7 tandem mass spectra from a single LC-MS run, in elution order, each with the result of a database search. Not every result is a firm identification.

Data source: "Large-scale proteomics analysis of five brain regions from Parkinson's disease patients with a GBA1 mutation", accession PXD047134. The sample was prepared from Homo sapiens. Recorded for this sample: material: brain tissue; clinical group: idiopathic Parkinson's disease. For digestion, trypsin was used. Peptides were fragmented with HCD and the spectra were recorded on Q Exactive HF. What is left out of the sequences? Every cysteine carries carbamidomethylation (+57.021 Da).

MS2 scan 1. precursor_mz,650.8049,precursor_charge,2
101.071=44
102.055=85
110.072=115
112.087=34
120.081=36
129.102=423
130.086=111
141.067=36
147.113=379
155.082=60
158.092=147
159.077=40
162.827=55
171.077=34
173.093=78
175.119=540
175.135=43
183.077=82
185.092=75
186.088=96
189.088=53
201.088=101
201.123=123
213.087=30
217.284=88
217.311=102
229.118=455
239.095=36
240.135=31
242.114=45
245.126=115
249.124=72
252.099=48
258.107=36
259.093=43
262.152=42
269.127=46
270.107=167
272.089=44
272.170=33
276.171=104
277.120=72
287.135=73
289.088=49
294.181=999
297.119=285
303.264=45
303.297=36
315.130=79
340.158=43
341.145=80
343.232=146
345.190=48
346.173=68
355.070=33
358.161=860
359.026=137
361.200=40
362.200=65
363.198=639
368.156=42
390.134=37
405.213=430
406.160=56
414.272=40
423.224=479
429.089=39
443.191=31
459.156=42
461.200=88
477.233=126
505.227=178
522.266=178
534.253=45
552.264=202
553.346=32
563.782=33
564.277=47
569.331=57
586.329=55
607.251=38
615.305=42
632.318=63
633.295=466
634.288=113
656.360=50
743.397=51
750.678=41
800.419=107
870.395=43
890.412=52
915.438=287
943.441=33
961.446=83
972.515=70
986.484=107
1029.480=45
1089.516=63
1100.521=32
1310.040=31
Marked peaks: y1 +K = 147.113 | y3 +PV = 343.232 | y5 +PE = 569.331 | y6 +S = 656.360 | y7 +S = 743.397 | y8 +G = 800.419 | y9 +N[Deamidated] = 915.438 | y10 +A = 986.484 | y11 +N = 1100.521 | b2 +EA = 201.088 | b3 +N = 315.130 | y1-H2O = 129.102 | y1-NH3 = 130.086 | y7-H2O²⁺ = 363.198 | b2-H2O = 183.077 | b3-H2O = 297.119 | b4-H2O = 368.156 | a1 = 102.055 | a2 = 173.093 | a3 = 287.135 | internal PEPV = 423.224
Best candidate: EANAN[Deamidated]GSSPEPVK
How sure: high, 99%

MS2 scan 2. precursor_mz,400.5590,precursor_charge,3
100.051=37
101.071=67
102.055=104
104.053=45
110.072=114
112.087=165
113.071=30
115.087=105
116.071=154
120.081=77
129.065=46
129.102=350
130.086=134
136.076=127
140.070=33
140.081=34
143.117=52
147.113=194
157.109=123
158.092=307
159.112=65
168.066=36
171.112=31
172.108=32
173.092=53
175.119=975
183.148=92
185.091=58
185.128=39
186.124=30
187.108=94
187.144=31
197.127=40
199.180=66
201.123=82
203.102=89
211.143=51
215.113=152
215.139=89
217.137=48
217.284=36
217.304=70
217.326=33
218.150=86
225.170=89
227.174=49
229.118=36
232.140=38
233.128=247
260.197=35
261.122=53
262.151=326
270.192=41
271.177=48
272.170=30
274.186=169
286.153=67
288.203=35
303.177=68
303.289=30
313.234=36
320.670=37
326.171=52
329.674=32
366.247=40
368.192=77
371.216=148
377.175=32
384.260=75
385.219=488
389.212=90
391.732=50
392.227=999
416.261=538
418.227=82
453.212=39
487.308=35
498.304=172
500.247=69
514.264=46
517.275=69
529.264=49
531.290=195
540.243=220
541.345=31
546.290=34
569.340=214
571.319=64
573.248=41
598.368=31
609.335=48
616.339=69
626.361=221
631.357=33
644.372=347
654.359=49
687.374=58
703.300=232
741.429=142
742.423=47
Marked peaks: y1 +R = 175.119 | y2 +P = 272.170 | y3²⁺ +A = 172.108 | y7²⁺ = 392.227 | b3²⁺ +KES = 173.092 | y1-H2O = 157.109 | y1-NH3 = 158.092 | imm. E = 102.055 | imm. R-NH3 = 112.087
Best candidate: KESAVNLNAPR with an M+1 precursor
How sure: low, 45%

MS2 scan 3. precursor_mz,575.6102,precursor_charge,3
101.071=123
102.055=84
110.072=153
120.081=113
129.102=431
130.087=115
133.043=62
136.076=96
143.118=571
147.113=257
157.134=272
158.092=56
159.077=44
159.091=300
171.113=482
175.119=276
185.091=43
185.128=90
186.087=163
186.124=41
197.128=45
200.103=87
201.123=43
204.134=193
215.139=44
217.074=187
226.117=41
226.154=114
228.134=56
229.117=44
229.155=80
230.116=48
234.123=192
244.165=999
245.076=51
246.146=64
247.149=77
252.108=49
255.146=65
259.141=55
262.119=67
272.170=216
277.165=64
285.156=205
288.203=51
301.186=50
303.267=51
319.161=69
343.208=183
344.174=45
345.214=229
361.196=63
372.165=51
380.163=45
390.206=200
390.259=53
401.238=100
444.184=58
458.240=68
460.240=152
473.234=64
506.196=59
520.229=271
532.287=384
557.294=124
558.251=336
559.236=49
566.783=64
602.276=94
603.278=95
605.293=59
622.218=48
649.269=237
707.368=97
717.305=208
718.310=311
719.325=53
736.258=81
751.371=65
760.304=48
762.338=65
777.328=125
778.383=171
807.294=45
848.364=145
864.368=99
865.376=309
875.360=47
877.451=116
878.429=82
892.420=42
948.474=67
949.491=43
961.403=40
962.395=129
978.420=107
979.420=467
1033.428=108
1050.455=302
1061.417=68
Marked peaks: y1 +R = 175.119 | y4 +GQC = 520.229 | y5 +E = 649.269 | y6 +Q = 777.328 | y7 +A = 848.364 | b2 +AI = 185.128 | b8 = 778.383 | b9 +V = 877.451 | y1-NH3 = 158.092 | y4-NH3²⁺ = 252.108 | y6-NH3 = 760.304 | y6-H2O²⁺ = 380.163 | y10-H2O²⁺ = 558.251 | y14-NH3²⁺ = 762.338 | a2 = 157.134 | imm. Q = 101.071 | imm. E = 102.055 | imm. H = 110.072 | imm. C(cam) = 133.043
Best candidate: AIQAAHDAVAQEGQCR
How sure: fairly high, 90%

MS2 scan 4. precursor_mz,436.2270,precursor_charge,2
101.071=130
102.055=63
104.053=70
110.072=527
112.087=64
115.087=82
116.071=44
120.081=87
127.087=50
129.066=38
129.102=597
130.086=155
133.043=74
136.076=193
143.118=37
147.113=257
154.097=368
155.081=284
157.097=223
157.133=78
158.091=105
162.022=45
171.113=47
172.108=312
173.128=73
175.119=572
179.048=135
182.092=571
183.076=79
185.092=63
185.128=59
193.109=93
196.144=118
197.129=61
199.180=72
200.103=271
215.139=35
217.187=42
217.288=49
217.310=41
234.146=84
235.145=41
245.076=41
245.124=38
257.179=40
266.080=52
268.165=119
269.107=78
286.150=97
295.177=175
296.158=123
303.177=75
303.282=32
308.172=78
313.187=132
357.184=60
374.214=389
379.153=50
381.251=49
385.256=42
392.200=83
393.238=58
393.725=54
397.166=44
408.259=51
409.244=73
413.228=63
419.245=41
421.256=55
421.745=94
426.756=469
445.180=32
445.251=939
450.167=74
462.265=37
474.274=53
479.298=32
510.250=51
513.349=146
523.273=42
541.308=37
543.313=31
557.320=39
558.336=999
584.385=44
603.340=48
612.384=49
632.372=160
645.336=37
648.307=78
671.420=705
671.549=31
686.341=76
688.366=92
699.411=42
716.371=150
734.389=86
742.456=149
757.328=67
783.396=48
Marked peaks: y1 +K = 147.113 | y2 +S = 234.146 | y5 +QLQ = 603.340 | y6 +M = 734.389 | b2 +HM = 269.107 | b3 +Q = 397.166 | b4 +L = 510.250 | y1-H2O = 129.102 | y1-NH3 = 130.086 | y6-H2O = 716.371 | b3-H2O = 379.153 | imm. Q = 101.071 | imm. M = 104.053 | imm. H = 110.072
Best candidate: HMQLQSK
How sure: medium, 65%

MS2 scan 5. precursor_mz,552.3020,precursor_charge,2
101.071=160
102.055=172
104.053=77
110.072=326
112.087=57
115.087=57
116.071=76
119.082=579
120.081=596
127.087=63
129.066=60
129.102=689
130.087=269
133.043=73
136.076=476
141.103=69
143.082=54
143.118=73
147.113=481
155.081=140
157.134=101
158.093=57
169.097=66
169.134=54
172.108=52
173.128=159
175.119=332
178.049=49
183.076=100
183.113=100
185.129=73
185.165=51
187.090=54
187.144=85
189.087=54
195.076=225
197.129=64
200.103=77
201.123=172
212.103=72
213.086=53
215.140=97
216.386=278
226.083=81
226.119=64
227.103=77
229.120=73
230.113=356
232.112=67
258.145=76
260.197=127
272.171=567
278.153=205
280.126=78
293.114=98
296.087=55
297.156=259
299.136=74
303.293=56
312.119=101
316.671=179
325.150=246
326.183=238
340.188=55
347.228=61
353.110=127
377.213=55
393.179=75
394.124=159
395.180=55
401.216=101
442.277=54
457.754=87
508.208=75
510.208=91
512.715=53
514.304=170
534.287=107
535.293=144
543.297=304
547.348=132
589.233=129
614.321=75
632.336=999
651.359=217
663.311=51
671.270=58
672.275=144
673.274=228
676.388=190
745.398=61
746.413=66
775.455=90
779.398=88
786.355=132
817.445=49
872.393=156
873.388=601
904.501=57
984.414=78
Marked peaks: y1 +K = 147.113 | y3 +TV = 347.228 | y5 +SL = 547.348 | y6 +E = 676.388 | y7 +V = 775.455 | y8 +E = 904.501 | b2 +QA = 200.103 | y1-H2O = 129.102 | y1-NH3 = 130.087 | b2-NH3 = 183.076 | b3-NH3 = 312.119 | a1 = 101.071 | a2 = 172.108 | precursor-H2O²⁺ = 543.297 | imm. E = 102.055
Best candidate: QAEVESLTVK
How sure: fairly high, 90%

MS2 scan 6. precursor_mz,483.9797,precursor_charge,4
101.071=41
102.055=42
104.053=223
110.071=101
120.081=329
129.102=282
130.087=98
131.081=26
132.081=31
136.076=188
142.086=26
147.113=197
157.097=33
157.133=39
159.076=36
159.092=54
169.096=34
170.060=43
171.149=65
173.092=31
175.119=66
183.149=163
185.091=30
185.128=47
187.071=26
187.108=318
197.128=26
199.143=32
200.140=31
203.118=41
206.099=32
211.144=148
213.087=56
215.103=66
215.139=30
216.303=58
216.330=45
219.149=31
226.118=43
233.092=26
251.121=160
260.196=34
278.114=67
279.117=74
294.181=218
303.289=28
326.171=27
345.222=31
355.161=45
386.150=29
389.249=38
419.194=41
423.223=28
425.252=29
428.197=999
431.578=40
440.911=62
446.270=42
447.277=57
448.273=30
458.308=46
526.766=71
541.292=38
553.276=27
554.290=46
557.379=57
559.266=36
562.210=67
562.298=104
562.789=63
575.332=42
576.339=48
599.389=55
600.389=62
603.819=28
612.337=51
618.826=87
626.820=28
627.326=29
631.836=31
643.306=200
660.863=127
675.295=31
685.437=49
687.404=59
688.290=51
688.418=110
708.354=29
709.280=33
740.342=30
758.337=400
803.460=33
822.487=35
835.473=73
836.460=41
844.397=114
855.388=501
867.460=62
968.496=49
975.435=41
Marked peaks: y1 +K = 147.113 | y5 = 559.266 | y8 +GVE = 844.397 | y9 +M = 975.435 | b2 +KA = 200.140 | b4 +PQ = 425.252 | b5 +E = 554.290 | y1-H2O = 129.102 | y1-NH3 = 130.087 | imm. Q = 101.071 | imm. E = 102.055 | imm. M = 104.053 | imm. H = 110.071 | imm. F = 120.081
Best candidate: KAPQEADAFMGVESGHMK
How sure: medium, 65%

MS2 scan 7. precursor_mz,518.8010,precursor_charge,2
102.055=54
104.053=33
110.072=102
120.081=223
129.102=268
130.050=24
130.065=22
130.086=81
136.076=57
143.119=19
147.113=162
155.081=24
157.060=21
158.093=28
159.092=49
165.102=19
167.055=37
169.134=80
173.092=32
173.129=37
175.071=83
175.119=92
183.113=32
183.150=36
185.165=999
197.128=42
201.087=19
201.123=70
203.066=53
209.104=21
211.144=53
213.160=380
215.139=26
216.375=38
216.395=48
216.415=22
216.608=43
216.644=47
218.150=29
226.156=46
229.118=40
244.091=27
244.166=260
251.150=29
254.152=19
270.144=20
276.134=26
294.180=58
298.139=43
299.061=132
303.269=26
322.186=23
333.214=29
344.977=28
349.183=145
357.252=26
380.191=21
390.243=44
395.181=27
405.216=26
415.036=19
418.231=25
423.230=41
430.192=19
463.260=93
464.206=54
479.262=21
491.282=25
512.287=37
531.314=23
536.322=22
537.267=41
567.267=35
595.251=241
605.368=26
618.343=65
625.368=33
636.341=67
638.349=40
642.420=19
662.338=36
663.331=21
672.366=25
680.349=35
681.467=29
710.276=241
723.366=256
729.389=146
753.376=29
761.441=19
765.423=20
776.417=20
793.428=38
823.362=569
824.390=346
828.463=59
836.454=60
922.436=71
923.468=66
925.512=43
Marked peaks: y1 +K = 147.113 | y2 +P = 244.166 | y3 +I = 357.252 | y6 +ATI = 642.420 | y7²⁺ +H = 390.243 | b3 +WAH = 395.181 | b5 +AT = 567.267 | b6 +I = 680.349 | b7 +I = 793.428 | y1-H2O = 129.102 | y1-NH3 = 130.086 | y2-H2O = 226.156 | b6-H2O = 662.338 | imm. H = 110.072 | imm. W = 159.092
Best candidate: WAHATIIPK
How sure: medium, 80%